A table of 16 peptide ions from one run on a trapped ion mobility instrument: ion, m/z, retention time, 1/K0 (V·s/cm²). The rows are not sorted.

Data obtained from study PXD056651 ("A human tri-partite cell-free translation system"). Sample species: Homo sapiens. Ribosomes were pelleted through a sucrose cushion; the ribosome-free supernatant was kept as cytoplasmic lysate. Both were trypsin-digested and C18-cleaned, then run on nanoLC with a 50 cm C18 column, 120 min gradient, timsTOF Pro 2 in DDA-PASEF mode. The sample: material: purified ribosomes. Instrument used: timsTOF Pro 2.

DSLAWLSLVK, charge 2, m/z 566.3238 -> 1/K0 0.882, RT 101.9 min
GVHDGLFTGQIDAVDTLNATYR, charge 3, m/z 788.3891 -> 1/K0 0.962, RT 83.8 min
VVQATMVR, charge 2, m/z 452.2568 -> 1/K0 0.793, RT 26.1 min
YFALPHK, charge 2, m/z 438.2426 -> 1/K0 0.805, RT 37.0 min
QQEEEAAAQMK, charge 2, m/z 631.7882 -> 1/K0 0.901, RT 16.2 min
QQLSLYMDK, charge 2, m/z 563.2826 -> 1/K0 0.905, RT 51.3 min
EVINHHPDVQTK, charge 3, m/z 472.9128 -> 1/K0 0.798, RT 14.2 min
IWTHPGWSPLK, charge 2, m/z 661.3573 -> 1/K0 0.958, RT 60.9 min
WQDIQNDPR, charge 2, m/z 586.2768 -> 1/K0 0.907, RT 29.2 min
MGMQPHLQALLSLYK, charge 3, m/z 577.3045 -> 1/K0 0.806, RT 88.6 min
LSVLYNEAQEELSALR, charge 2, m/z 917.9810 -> 1/K0 1.107, RT 91.3 min
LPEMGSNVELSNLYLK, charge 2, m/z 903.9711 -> 1/K0 1.098, RT 87.3 min
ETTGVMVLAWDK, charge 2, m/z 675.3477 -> 1/K0 0.942, RT 79.7 min
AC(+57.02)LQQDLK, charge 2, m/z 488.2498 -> 1/K0 0.834, RT 24.8 min
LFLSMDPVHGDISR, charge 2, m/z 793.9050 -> 1/K0 1.034, RT 74.4 min
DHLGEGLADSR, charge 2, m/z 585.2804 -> 1/K0 0.889, RT 25.3 min